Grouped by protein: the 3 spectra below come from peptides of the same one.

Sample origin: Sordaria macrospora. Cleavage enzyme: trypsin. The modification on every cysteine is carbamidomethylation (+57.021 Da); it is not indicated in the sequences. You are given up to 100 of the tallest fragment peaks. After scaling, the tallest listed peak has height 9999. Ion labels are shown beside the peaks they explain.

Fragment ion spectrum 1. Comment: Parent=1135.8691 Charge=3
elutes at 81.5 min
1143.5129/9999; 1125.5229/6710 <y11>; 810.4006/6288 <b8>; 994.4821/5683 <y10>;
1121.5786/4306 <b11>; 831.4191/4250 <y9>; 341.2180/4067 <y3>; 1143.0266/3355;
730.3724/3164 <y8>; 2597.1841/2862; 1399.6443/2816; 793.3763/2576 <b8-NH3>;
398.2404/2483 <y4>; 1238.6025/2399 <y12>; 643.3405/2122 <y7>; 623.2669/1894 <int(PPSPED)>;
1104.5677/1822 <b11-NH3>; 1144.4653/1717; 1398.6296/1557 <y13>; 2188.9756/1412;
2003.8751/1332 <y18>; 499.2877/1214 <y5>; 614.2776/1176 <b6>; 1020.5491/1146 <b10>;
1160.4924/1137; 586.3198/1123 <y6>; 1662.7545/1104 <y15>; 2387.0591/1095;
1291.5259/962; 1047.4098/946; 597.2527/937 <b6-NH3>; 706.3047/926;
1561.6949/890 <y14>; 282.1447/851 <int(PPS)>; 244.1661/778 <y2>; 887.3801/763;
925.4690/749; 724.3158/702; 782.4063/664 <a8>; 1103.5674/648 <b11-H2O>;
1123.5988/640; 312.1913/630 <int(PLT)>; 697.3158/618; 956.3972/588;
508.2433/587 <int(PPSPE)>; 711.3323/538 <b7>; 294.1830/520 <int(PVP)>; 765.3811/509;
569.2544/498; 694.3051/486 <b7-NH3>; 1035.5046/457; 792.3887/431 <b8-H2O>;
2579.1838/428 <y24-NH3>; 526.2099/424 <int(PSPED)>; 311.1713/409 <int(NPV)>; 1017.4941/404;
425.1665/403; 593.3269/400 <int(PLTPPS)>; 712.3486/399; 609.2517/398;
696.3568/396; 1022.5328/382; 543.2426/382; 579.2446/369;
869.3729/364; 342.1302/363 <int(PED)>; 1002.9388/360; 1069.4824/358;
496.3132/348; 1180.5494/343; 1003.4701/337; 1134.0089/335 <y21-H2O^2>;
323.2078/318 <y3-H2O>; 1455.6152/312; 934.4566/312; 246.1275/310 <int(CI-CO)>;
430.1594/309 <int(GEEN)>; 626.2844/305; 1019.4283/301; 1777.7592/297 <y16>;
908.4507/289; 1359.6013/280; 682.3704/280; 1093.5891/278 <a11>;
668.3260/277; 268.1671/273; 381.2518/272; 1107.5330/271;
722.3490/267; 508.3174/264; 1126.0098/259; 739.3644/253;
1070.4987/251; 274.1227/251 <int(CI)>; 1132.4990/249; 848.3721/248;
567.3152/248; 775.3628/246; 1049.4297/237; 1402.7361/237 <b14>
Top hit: ALGEENPVPLTPPSPEDTYCIMYTSGSTGPPK, 0.99

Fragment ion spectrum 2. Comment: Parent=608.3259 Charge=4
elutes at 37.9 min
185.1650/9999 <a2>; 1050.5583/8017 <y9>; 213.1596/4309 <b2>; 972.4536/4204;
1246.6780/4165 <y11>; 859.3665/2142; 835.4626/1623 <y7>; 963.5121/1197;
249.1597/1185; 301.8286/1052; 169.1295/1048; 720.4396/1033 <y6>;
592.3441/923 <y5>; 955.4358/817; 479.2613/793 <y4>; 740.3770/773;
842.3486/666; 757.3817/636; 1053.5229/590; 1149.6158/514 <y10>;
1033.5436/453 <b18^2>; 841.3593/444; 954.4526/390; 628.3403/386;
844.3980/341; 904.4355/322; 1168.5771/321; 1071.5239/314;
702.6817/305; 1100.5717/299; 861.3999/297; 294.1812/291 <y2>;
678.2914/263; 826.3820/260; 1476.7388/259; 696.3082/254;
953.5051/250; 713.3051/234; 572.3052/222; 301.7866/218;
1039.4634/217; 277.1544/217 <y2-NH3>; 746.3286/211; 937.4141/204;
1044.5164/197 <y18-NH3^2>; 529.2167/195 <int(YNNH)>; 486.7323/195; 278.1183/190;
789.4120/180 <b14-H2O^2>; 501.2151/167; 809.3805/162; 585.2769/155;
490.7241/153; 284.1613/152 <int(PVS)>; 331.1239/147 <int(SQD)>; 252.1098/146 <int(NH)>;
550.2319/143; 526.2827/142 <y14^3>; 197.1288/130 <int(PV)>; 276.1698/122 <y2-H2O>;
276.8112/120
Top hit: IVIYNNHTTQPVSQDKINAFK, 0.99

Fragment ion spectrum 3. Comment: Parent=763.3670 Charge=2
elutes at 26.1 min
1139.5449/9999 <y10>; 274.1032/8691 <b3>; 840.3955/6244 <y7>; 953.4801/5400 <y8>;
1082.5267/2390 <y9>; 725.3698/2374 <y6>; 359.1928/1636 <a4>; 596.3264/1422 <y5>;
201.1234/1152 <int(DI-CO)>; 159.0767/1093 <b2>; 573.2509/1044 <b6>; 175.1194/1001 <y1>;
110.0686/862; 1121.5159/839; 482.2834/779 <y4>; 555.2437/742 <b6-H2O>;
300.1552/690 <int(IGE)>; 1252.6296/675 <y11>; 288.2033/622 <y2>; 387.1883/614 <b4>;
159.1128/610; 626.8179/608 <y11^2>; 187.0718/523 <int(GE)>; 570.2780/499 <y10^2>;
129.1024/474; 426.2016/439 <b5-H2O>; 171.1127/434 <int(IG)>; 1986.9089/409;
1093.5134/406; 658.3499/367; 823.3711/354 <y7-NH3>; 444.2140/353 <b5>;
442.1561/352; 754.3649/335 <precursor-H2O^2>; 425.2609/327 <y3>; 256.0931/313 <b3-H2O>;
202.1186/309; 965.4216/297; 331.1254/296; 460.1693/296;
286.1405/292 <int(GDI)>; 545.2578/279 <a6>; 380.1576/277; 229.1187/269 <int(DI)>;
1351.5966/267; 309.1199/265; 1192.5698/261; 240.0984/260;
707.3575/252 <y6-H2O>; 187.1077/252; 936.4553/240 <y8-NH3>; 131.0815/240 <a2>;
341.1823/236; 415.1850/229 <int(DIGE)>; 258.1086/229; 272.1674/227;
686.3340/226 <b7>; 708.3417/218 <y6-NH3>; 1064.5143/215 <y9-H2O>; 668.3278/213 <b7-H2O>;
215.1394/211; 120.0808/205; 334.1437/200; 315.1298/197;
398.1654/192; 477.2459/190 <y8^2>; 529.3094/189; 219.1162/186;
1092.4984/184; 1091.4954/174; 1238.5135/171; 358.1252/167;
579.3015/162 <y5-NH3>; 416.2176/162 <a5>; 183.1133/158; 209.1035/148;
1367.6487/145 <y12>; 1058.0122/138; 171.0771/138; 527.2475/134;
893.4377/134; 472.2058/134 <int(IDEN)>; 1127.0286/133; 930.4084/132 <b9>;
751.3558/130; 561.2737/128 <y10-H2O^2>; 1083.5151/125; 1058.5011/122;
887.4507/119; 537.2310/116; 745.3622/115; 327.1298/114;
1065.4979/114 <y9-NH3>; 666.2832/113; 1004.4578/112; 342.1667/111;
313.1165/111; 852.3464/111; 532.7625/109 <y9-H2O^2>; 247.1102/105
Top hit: TGDIGEIDENGHIR, 0.99

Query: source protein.
AMP-dependent synthetase/ligase domain-containing protein (SMACR_06345, A0A8S8ZZZ0).

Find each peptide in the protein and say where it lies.
IVIYNNHTTQPVSQDKINAFK (211-231), ALGEENPVPLTPPSPEDTYCIMYTSGSTGPPK (247-278), TGDIGEIDENGHIR (538-551).

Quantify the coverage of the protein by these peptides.
They cover 67 of 696 residues (10%).